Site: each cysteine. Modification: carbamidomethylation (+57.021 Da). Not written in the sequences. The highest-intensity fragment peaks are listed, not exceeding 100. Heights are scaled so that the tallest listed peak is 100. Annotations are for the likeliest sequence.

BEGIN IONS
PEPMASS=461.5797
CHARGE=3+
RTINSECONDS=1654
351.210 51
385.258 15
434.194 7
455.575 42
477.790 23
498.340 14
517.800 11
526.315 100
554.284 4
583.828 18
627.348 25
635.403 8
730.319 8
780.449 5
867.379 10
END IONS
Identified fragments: 385.258 = y3, 498.340 = y4, 635.403 = y5, 477.790 = y7(2+), 526.315 = y8(2+), 351.210 = y8(3+), 583.828 = y9(2+), 627.348 = y10(2+), 517.800 = y8-17(2+), 730.319 = b6-18, 867.379 = b7-18, 434.194 = b7-18(2+), 455.575 = prec-18(3+), 554.284 = int. PYRH
Peptide matches: {"ESDPYRHLLPR": 0.99}
Modified residues: none
Molecular formula: C61H95N19O18
Monoisotopic mass: 1381.7102 Da
Explained intensity: 99%
Cleavages seen: 7 of 10
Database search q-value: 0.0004
Residues the ladder does not order: Y5-R6, L9-R11

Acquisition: Organism of origin: Arabidopsis thaliana. Recorded for this sample: strain: Col-0; time: 2.5 weeks growth; medium: soil, 16 hour photoperiod. The proteins underwent trypsin digestion. Measurements were performed with Q Exactive as the instrument.